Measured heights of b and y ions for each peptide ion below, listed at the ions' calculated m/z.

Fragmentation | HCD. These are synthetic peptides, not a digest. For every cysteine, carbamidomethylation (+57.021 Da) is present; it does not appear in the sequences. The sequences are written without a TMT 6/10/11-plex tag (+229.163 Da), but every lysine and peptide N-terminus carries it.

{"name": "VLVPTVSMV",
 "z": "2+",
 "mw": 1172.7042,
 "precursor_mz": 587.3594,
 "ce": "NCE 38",
 "peaks": [[925.592, 8, "b7"], [838.560, 7, "b6"], [739.492, 26, "b5"], [638.444, 1, "b4"], [541.391, 100, "b3"], [442.323, 32, "b2"], [329.239, 9, "b1"], [249.127, 9, "y2"], [118.086, 2, "y1"]]}

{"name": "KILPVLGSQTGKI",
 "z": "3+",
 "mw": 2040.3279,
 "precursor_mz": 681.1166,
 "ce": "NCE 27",
 "peaks": [[1228.746, 33, "y10"], [1122.802, 6, "b6"], [1032.625, 18, "y8"], [1009.717, 6, "b5"], [919.541, 52, "y7"], [862.520, 14, "y6"], [813.596, 19, "b3"], [775.488, 16, "y5"], [748.484, 51, "b10^2+"], [697.960, 63, "b9^2+"], [671.419, 46, "y11^2+"], [647.429, 61, "y4"], [633.931, 33, "b8^2+"], [614.877, 24, "y10^2+"], [590.415, 30, "b7^2+"], [561.904, 97, "b6^2+"], [546.381, 51, "y3"], [516.816, 9, "y8^2+"], [505.362, 56, "b5^2+"], [489.360, 9, "y2"], [455.828, 8, "b4^2+"], [431.763, 6, "y6^2+"], [407.302, 100, "b3^2+"], [132.102, 5, "y1"]]}

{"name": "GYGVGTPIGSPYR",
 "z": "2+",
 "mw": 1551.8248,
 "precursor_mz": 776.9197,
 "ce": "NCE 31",
 "peaks": [[1266.648, 20, "y12"], [1118.604, 37, "b10"], [1103.584, 38, "y11"], [1046.563, 11, "y10"], [1031.572, 15, "b9"], [974.551, 26, "b8"], [947.495, 45, "y9"], [890.473, 9, "y8"], [789.425, 47, "y7"], [764.414, 90, "b6"], [663.366, 23, "b5"], [606.345, 41, "b4"], [579.289, 14, "y5"], [522.267, 7, "y4"], [507.276, 34, "b3"], [450.255, 33, "b2"], [435.235, 23, "y3"], [287.192, 36, "b1"], [175.119, 100, "y1"]]}

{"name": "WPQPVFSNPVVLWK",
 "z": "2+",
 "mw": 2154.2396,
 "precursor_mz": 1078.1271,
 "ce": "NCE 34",
 "peaks": [[1740.005, 4, "y13"], [1514.893, 7, "y11"], [1318.772, 6, "y9"], [1185.625, 9, "b8"], [1171.704, 5, "y8"], [1084.672, 6, "y7"], [984.550, 5, "b6"], [970.629, 34, "y6"], [870.506, 8, "y13^2+"], [837.482, 11, "b5"], [774.508, 13, "y4"], [757.950, 8, "y11^2+"], [675.439, 31, "y3"], [641.361, 31, "b3"], [562.355, 38, "y2"], [513.302, 4, "b2"], [416.250, 100, "b1"], [376.276, 39, "y1"]]}

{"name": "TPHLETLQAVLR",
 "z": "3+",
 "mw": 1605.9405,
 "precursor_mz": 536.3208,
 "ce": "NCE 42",
 "peaks": [[1042.625, 5, "y9"], [929.541, 19, "y8"], [807.456, 1, "b5"], [800.499, 21, "y7"], [699.451, 13, "y6"], [678.414, 2, "b4"], [590.346, 1, "y10^2+"], [586.367, 23, "y5"], [575.327, 2, "b8^2+"], [565.330, 63, "b3"], [511.298, 1, "b7^2+"], [458.309, 20, "y4"], [454.756, 10, "b6^2+"], [428.271, 10, "b2"], [404.232, 22, "b5^2+"], [387.271, 6, "y3"], [339.710, 17, "b4^2+"], [331.218, 67, "b1"], [288.203, 7, "y2"], [283.168, 100, "b3^2+"], [175.119, 29, "y1"]]}

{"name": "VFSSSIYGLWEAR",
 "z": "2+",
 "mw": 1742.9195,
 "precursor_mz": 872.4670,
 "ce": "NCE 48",
 "peaks": [[1094.563, 2, "y9"], [1070.572, 8, "b8"], [1013.551, 8, "b7"], [894.447, 5, "y7"], [850.487, 18, "b6"], [737.403, 51, "b5"], [731.383, 6, "y6"], [674.362, 4, "y5"], [650.371, 23, "b4"], [563.339, 26, "b3"], [561.278, 10, "y4"], [476.307, 33, "b2"], [375.199, 11, "y3"], [329.239, 100, "b1"], [246.156, 87, "y2"], [175.119, 90, "y1"]]}

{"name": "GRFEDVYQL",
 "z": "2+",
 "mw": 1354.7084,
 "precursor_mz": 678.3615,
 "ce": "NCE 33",
 "peaks": [[1224.621, 2, "b8"], [1096.562, 15, "b7"], [933.499, 10, "b6"], [834.431, 20, "b5"], [719.404, 2, "b4"], [612.814, 76, "b8^2+"], [548.785, 39, "b7^2+"], [467.253, 23, "b6^2+"], [443.293, 2, "b2"], [423.224, 3, "y3"], [417.719, 100, "b5^2+"], [360.206, 8, "b4^2+"], [287.192, 1, "b1"], [260.160, 10, "y2"], [132.102, 5, "y1"]]}

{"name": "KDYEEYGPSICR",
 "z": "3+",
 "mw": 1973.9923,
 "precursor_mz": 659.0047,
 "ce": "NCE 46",
 "peaks": [[1388.579, 4, "y11"], [1343.688, 3, "b7"], [1286.667, 1, "b6"], [1273.552, 12, "y10"], [1123.604, 6, "b5"], [1110.488, 5, "y9"], [994.561, 7, "b4"], [981.446, 14, "y8"], [865.518, 2, "b3"], [852.403, 20, "y7"], [720.874, 2, "b8^2+"], [702.455, 13, "b2"], [689.340, 24, "y6"], [672.348, 33, "b7^2+"], [643.837, 14, "b6^2+"], [632.318, 14, "y5"], [587.428, 5, "b1"], [562.305, 53, "b5^2+"], [535.266, 13, "y4"], [497.784, 40, "b4^2+"], [448.234, 8, "y3"], [433.263, 11, "b3^2+"], [351.731, 100, "b2^2+"], [335.150, 13, "y2"], [316.663, 2, "y5^2+"], [294.218, 7, "b1^2+"], [175.119, 60, "y1"]]}

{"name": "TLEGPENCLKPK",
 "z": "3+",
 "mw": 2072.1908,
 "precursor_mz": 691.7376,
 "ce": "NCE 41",
 "peaks": [[1243.619, 9, "b9"], [1130.535, 10, "b8"], [970.504, 12, "b7"], [871.997, 3, "y11^2+"], [856.461, 10, "b6"], [830.586, 9, "y3"], [815.455, 9, "y10^2+"], [800.942, 16, "b10^2+"], [750.934, 20, "y9^2+"], [722.423, 12, "y8^2+"], [630.366, 23, "b4"], [609.376, 8, "y6^2+"], [573.345, 35, "b3"], [552.354, 8, "y5^2+"], [473.328, 100, "y2"], [472.339, 6, "y4^2+"], [444.302, 20, "b2"], [415.797, 5, "y3^2+"], [376.276, 27, "y1"], [331.218, 31, "b1"]]}

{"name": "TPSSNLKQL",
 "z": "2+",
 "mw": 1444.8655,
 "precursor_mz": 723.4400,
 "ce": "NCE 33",
 "peaks": [[1115.662, 61, "y8"], [1018.609, 4, "y7"], [931.577, 4, "y6"], [844.545, 3, "y5"], [829.462, 4, "b6"], [730.502, 6, "y4"], [716.378, 5, "b5"], [657.893, 34, "b8^2+"], [617.418, 11, "y3"], [602.335, 3, "b4"], [593.863, 29, "b7^2+"], [558.335, 15, "y8^2+"], [515.303, 4, "b3"], [331.218, 100, "b1"], [260.160, 1, "y2"]]}

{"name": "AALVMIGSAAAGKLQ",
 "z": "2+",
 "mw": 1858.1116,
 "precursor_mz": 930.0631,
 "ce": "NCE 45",
 "peaks": [[1114.649, 1, "b10"], [1043.612, 1, "b9"], [1031.605, 2, "y9"], [972.575, 2, "b8"], [887.551, 2, "y7"], [885.543, 6, "b7"], [828.521, 5, "b6"], [816.514, 2, "y6"], [745.477, 5, "y5"], [744.445, 3, "y13^2+"], [715.437, 21, "b5"], [674.440, 6, "y4"], [617.418, 3, "y3"], [584.397, 47, "b4"], [485.328, 91, "b3"], [372.244, 100, "b2"], [301.207, 57, "b1"], [260.160, 1, "y2"], [147.076, 2, "y1"]]}